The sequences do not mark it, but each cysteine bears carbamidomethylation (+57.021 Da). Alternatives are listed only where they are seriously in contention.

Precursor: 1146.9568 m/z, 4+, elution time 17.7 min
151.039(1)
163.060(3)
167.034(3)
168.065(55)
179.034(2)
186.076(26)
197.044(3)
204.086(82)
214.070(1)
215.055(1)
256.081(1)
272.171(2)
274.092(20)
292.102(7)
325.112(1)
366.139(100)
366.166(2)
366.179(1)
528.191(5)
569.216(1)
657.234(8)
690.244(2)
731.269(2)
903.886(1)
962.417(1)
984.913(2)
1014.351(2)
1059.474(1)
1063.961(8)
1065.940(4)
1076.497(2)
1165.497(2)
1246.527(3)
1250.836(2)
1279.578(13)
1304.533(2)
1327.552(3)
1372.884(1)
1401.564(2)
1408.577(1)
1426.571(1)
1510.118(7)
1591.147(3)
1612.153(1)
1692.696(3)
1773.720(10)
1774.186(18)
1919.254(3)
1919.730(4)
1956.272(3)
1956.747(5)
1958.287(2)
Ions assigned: nothing assigned
Sequence: unknown
Measured neutral mass: 4583.798 Da

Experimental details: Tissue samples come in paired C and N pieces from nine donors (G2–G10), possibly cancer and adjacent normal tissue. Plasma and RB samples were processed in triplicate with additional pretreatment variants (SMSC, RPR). The digesting enzyme was trypsin. Fragmentation type: HCD.